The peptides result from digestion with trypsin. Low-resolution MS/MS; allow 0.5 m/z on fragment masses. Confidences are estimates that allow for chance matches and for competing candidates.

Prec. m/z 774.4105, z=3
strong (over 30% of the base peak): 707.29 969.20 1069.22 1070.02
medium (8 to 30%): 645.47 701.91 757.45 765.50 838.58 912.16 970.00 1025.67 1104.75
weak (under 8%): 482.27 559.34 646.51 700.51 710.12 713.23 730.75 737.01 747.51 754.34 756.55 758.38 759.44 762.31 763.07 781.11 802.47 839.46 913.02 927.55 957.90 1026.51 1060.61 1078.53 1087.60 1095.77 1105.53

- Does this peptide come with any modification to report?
  Modifications to report: none.

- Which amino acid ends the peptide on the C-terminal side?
  K (lysine).

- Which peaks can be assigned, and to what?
  757.45 y6 | 927.55 y8 +GL | 781.11 y13++ | 838.58 y14++ +D | 912.16 y15++ +F | 969.20 y16++ +N | 1025.67 y17++ +I | 1069.22 y18++ +S | 1104.75 y19++ +A | 707.29 y18-H2O+++ | 482.27 b5-NH3 | 758.38 y6 M+1

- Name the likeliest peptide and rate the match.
  IASINFDYVEIEGLPDELRK 90%

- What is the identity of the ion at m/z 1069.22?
  It is y18++ at m/z 1069.22: the last 18 residues (SINFDYVEIEGLPDELRK), charge 2+.

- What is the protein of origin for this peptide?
  Uncharacterized protein (A0A8W8LQE4), residues 394 to 413 (shared; other genes: 4).